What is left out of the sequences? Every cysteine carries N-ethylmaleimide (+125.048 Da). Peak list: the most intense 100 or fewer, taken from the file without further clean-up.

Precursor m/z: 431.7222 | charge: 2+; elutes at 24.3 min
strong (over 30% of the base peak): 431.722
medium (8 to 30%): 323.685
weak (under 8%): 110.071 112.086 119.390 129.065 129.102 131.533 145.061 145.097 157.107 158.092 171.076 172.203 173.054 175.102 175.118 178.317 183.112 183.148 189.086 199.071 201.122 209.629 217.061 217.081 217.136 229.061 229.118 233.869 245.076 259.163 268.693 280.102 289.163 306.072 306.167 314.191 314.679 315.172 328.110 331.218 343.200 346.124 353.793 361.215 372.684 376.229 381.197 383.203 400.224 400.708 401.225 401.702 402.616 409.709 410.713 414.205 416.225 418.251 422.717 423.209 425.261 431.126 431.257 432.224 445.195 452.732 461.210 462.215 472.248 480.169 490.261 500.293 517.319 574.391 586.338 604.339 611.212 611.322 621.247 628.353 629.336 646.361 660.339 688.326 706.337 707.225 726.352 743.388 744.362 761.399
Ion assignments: 175.118 -> y1 +R, 331.218 -> y2 +R, 418.251 -> y3 +S, 517.319 -> y4 +V, 259.163 -> y4^2, 646.361 -> y5 +E, 323.685 -> y5^2, 381.197 -> y6^2 +D, 217.081 -> b2 +TD, 346.124 -> b3 +E, 445.195 -> b4 +V, 688.326 -> b6 +SR, 157.107 -> y1-18, 158.092 -> y1-17, 314.191 -> y2-17, 401.225 -> y3-17, 500.293 -> y4-17, 628.353 -> y5-18, 629.336 -> y5-17, 314.679 -> y5-18^2, 315.172 -> y5-17^2, 744.362 -> y6-17, 372.684 -> y6-17^2, 199.071 -> b2-18, 328.110 -> b3-18, 189.086 -> a2, 422.717 -> precursor-18^2, 423.209 -> precursor-17^2, 431.722 -> precursor^2, 201.122 -> int(EV-28), 229.118 -> int(EV), 245.076 -> int(DE), 472.248 -> int(EVSR), 112.086 -> imm. R-17, 432.224 -> precursor^2 M+1
Likeliest peptide: TDEVSRR
Estimated probability: 99%
Other candidates: -
Calculated monoisotopic mass: 861.4304 Da

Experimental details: The study's record names Yarrowia lipolytica and Rhodotorula toruloides. Conditions of this sample: strain: IFO0880; material: cells; method: label-free data-dependent acquisition, Orbitrap Fusion Lumos. Proteolysis: trypsin. The peptide ions were fragmented by HCD.